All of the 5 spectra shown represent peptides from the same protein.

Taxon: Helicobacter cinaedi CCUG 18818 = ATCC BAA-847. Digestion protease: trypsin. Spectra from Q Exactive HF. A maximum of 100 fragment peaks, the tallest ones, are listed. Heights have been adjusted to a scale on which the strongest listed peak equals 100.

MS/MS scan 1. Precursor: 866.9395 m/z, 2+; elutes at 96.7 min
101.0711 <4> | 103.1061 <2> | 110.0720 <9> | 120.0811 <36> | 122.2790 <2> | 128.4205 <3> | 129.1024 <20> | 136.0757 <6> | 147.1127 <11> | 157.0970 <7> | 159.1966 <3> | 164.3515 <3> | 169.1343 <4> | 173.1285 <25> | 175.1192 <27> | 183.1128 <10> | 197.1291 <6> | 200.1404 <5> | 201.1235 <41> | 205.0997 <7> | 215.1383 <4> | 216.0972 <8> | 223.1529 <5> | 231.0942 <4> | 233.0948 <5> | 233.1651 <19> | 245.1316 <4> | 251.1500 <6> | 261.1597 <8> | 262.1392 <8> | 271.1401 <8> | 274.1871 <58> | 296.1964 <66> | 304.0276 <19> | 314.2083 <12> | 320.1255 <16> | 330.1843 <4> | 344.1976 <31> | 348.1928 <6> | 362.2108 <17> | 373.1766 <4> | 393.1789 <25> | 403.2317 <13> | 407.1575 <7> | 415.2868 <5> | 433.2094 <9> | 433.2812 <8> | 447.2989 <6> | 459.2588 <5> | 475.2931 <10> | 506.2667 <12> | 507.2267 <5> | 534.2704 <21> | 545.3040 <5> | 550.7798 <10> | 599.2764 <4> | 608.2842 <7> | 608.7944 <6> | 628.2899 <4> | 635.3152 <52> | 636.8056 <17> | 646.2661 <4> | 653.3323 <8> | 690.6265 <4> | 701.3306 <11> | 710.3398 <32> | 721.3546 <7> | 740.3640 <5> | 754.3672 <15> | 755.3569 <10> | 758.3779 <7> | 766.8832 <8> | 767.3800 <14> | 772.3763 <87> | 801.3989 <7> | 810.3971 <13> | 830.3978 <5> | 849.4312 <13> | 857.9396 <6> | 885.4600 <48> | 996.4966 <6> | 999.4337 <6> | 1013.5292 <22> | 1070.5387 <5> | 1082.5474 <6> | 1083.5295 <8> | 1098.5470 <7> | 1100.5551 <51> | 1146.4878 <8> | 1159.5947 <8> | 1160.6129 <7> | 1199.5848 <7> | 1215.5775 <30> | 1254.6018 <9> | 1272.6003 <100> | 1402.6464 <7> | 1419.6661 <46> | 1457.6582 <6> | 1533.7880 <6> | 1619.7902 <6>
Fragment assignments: y1 +R = 175.1192, y2 +V = 274.1871, y3 +E = 403.2317, y4 +M = 534.2704, y5 +T = 635.3152, y6 +H = 772.3763, y7 +L = 885.4600, y8 +Q = 1013.5292, y9 +S = 1100.5551, y9^2+ = 550.7798, y10 +D = 1215.5775, y10^2+ = 608.2842, y11 +G = 1272.6003, y11^2+ = 636.8056, y12 +F = 1419.6661, y12^2+ = 710.3398, y13^2+ +L = 766.8832, y14 +S = 1619.7902, y14^2+ = 810.3971, b2 +LS = 201.1235, b3 +L = 314.2083, b10 = 1098.5470, y6-H2O = 754.3672, y6-NH3 = 755.3569, y8-NH3 = 996.4966, y9-H2O = 1082.5474, y9-NH3 = 1083.5295, y11-H2O = 1254.6018, y11-NH3^2+ = 628.2899, y12-NH3 = 1402.6464, y12-H2O^2+ = 701.3306, y13-NH3^2+ = 758.3779, y14-H2O^2+ = 801.3989, b2-H2O = 183.1128, b3-H2O = 296.1964, b8-H2O = 830.3978, a2 = 173.1285, prec-H2O^2+ = 857.9396, int TM-CO = 205.0997, int SQ = 216.0972, int TM = 233.0948, int LF-CO = 233.1651, int LH = 251.1500, int LF = 261.1597, int FGD = 320.1255, int SLF-H2O = 330.1843, int SLF = 348.1928, int FGDS = 407.1575, int LFGD = 433.2094, Q immonium = 101.0711, H immonium = 110.0720, F immonium = 120.0811, y13^2+ isotope = 767.3800
Ranking:
* LSLFGDSQLHTMEVR (high, 99%)

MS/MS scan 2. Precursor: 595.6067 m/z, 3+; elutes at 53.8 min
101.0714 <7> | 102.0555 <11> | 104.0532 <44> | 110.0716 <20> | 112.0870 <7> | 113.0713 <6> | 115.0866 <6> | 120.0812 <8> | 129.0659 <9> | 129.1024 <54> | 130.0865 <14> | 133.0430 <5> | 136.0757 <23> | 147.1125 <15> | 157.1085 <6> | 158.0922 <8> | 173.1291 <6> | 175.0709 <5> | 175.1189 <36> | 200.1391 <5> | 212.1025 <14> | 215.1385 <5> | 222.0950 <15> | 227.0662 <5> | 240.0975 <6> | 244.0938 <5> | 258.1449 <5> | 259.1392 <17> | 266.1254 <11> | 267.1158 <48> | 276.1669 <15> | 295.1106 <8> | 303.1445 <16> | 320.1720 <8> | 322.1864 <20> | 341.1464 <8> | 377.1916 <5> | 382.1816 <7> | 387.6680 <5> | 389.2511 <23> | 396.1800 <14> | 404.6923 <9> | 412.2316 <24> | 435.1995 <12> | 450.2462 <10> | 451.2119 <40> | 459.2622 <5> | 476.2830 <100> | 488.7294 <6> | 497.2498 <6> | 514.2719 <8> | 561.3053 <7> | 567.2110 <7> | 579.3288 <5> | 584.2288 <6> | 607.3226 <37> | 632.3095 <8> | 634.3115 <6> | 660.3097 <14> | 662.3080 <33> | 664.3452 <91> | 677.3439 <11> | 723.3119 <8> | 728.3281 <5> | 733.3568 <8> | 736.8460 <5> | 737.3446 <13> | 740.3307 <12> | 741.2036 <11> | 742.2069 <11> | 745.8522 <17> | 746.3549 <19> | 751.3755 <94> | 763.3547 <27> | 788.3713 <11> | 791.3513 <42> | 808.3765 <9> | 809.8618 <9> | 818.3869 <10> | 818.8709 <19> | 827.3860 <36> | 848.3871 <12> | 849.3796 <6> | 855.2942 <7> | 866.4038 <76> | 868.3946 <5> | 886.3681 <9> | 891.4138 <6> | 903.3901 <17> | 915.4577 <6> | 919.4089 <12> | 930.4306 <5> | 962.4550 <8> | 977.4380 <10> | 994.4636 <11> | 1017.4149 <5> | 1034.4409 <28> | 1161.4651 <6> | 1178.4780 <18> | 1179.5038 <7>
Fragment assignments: y1 +R = 175.1189, y2 +T = 276.1669, y3 +L = 389.2511, y4 +S = 476.2830, y5 +M = 607.3226, y6 +G = 664.3452, y7 +S = 751.3755, y8 +D = 866.4038, y9 +Q = 994.4636, y13^2+ = 745.8522, y14^2+ +Y = 827.3860, b2 +MY = 295.1106, b3 +R = 451.2119, b5 +PN = 662.3080, b6 +E = 791.3513, b6^2+ = 396.1800, b7 +Q = 919.4089, b8 +D = 1034.4409, y1-H2O = 157.1085, y1-NH3 = 158.0922, y2-NH3 = 259.1392, y8-H2O = 848.3871, y8-NH3 = 849.3796, y9-NH3 = 977.4380, y9-H2O^2+ = 488.7294, y13-H2O^2+ = 736.8460, y13-NH3^2+ = 737.3446, y14-H2O^2+ = 818.3869, y14-NH3^2+ = 818.8709, b4-NH3^2+ = 266.1254, b6-NH3^2+ = 387.6680, b8-NH3 = 1017.4149, b10-NH3 = 1161.4651, a2 = 267.1158, a5 = 634.3115, a6 = 763.3547, a7 = 891.4138, int PN = 212.1025, int LT = 215.1385, int NE = 244.0938, int YR = 320.1720, int PNE = 341.1464, int RPNE = 497.2498, int PNEQD = 584.2288, Q immonium = 101.0714, E immonium = 102.0555, M immonium = 104.0532, R-NH3 immonium = 112.0870, Y immonium = 136.0757, y13^2+ isotope = 746.3549
Ranking:
* MYRPNEQDSGMSLTR (high, 99%)

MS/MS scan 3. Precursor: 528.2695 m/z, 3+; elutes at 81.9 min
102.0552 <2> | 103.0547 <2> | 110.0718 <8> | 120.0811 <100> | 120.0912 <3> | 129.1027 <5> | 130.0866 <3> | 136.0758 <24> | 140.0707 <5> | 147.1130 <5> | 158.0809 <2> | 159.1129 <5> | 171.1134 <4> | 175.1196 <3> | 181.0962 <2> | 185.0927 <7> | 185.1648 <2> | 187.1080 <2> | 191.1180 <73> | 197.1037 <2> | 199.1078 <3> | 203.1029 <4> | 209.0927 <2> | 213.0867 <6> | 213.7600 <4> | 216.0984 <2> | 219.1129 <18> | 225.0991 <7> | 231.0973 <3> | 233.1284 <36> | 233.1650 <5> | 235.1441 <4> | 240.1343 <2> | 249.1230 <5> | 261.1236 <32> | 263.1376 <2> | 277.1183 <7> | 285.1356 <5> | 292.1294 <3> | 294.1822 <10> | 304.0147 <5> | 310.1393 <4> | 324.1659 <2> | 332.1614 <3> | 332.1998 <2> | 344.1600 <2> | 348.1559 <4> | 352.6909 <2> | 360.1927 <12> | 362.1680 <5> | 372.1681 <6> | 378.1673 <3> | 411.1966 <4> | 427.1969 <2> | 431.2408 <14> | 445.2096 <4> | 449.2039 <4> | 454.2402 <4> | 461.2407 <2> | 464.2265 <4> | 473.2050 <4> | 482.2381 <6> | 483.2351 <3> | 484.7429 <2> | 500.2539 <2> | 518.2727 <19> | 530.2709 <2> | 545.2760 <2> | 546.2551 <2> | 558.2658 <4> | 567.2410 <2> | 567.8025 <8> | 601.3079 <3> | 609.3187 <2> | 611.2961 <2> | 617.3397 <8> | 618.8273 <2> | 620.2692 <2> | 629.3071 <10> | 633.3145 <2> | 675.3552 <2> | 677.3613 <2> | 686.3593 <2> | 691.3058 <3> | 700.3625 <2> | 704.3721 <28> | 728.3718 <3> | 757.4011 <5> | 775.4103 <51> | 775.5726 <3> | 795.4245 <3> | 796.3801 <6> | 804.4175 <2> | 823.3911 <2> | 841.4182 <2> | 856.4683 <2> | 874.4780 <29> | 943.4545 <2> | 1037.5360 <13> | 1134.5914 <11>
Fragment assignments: y1 +K = 147.1130, y2 +F = 294.1822, y3 +H = 431.2408, y4 +S = 518.2727, y5 +V = 617.3397, y6 +S = 704.3721, y6^2+ = 352.6909, y7 +A = 775.4103, y8 +V = 874.4780, y9 +Y = 1037.5360, y10 +P = 1134.5914, y10^2+ = 567.8025, b2 +AF = 219.1129, b3 +E = 348.1559, b4 +T = 449.2039, b5 +P = 546.2551, y1-H2O = 129.1027, y1-NH3 = 130.0866, y6-H2O = 686.3593, y7-H2O = 757.4011, y8-H2O = 856.4683, y11-H2O^2+ = 609.3187, b6-H2O = 691.3058, a2 = 191.1180, int SV-CO = 159.1129, int VA = 171.1134, int TP-H2O = 181.0962, int SV = 187.1080, int SH-CO = 197.1037, int TP = 199.1078, int ET-CO = 203.1029, int ET-H2O = 213.0867, int SH = 225.0991, int ET = 231.0973, int PY-CO = 233.1284, int YV-CO = 235.1441, int FE-CO = 249.1230, int PY = 261.1236, int YV = 263.1376, int FE = 277.1183, int HF = 285.1356, int VSH = 324.1659, int PYV = 360.1927, int SHF = 372.1681, int FET = 378.1673, int SVSH = 411.1966, int TPYV = 461.2407, E immonium = 102.0552, H immonium = 110.0718, F immonium = 120.0811, Y immonium = 136.0758
Ranking:
* AFETPYVASVSHFK (high, 99%)

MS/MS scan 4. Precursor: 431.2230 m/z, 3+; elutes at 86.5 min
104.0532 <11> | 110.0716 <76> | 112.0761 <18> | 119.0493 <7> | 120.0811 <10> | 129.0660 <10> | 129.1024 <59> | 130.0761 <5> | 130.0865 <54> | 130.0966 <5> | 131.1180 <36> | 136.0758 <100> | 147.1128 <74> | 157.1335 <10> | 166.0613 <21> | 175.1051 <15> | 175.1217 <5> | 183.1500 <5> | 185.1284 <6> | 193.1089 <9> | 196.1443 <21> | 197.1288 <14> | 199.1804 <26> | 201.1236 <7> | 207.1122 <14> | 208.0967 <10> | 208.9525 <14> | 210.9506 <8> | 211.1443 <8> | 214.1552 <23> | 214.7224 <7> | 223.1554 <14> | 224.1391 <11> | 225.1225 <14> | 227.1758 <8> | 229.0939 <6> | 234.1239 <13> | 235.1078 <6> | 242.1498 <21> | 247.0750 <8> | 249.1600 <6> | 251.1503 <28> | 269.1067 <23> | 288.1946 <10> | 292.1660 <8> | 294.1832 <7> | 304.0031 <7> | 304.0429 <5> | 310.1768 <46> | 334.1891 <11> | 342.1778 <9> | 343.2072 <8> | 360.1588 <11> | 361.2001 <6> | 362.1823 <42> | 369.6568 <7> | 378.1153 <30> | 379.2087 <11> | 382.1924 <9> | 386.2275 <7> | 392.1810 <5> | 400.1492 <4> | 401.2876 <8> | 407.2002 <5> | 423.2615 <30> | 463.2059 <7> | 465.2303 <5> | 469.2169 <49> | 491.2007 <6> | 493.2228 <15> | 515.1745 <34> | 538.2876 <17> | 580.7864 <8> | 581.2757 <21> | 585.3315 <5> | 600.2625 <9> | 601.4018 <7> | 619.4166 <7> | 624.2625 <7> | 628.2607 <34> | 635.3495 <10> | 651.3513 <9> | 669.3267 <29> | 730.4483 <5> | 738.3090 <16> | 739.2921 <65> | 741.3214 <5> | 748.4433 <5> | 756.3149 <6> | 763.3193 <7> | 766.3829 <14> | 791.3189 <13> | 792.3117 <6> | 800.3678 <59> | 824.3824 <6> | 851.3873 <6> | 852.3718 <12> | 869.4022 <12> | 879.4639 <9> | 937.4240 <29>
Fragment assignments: y1 +K = 147.1128, y2 +Y = 310.1768, y3 +L = 423.2615, y4 +D = 538.2876, y5 +M = 669.3267, y6 +M = 800.3678, y7 +H = 937.4240, y7^2+ = 469.2169, b2 +LQ = 242.1498, b7 = 869.4022, y1-H2O = 129.1024, y1-NH3 = 130.0865, y2-H2O = 292.1660, y9-H2O^2+ = 580.7864, y9-NH3^2+ = 581.2757, b2-H2O = 224.1391, b2-NH3 = 225.1225, b7-H2O = 851.3873, b7-NH3 = 852.3718, a2 = 214.1552, int IH-CO = 223.1554, int MD = 247.0750, int IH = 251.1503, int HM = 269.1067, int MDL = 360.1588, int MMD = 378.1153, int QIH = 379.2087, int IHM = 382.1924, int DLY = 392.1810, int HMM = 400.1492, int MMDL = 491.2007, int HMMD = 515.1745, M immonium = 104.0532, H immonium = 110.0716, Y immonium = 136.0758
Ranking:
* LQIHMMDLYK (high, 99%)

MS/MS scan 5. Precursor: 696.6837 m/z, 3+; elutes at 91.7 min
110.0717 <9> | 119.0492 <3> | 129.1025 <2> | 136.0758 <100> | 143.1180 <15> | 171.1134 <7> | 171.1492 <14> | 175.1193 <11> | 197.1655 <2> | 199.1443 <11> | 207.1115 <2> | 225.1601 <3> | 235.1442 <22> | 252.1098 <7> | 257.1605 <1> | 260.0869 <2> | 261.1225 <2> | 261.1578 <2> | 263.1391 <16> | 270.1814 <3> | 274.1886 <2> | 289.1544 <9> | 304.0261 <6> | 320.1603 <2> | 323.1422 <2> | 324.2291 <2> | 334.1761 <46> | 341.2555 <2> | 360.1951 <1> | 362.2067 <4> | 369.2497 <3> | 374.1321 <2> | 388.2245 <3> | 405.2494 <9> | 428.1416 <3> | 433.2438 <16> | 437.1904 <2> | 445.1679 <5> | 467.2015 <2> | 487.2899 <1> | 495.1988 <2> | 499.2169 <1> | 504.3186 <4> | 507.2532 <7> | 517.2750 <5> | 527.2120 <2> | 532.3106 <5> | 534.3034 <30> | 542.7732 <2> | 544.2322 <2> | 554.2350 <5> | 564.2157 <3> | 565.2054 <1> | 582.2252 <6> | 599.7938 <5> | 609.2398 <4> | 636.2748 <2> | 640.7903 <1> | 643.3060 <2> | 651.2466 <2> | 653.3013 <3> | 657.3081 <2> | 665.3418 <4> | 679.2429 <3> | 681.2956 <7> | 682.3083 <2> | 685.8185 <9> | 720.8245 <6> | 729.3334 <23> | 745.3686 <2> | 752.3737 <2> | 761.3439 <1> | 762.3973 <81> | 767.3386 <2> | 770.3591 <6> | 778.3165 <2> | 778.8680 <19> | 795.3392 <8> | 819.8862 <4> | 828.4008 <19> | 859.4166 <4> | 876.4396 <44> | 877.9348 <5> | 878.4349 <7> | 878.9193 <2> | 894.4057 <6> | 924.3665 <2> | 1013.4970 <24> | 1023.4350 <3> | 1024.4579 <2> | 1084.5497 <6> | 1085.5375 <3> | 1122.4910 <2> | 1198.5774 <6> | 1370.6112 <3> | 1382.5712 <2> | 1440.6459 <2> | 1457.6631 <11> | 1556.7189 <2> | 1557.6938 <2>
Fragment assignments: y1 +R = 175.1193, y2 +V = 274.1886, y4 +PY = 534.3034, y5 +M = 665.3418, y6 +P = 762.3973, y7 +N = 876.4396, y8 +H = 1013.4970, y8^2+ = 507.2532, y9^2+ +A = 542.7732, y10 +N = 1198.5774, y10^2+ = 599.7938, y11^2+ +D = 657.3081, y12^2+ +G = 685.8185, y13 +S = 1457.6631, y13^2+ = 729.3334, y14 +V = 1556.7189, y14^2+ = 778.8680, y15^2+ +V = 828.4008, y16^2+ +V = 877.9348, b2 +GL = 171.1134, b3 +Y = 334.1761, b4 +V = 433.2438, b5 +V = 532.3106, y2-NH3 = 257.1605, y4-NH3 = 517.2750, y6-NH3 = 745.3686, y7-NH3 = 859.4166, y13-NH3 = 1440.6459, y13-NH3^2+ = 720.8245, y14-NH3^2+ = 770.3591, y15-NH3^2+ = 819.8862, a2 = 143.1180, a4 = 405.2494, a5 = 504.3186, int VV-CO = 171.1492, int VV = 199.1443, int YV-CO = 235.1442, int HN = 252.1098, int SGD = 260.0869, int PY = 261.1225, int YV = 263.1391, int YVV = 362.2067, int SGDN = 374.1321, int NAHN = 437.1904, H immonium = 110.0717, Y immonium = 136.0758, y16^2+ isotope = 878.4349
Ranking:
* GLYVVVSGDNAHNPMPYVR (high, 99%)

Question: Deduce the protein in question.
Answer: Membrane protein insertase YidC (yidC, A0AAI8MNE4).

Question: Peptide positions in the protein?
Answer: MYRPNEQDSGMSLTR (1-15), LSLFGDSQLHTMEVR (154-168), AFETPYVASVSHFK (178-191), GLYVVVSGDNAHNPMPYVR (309-327), LQIHMMDLYK (433-442).

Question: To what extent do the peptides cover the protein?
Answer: 73 out of 599 residues (12%).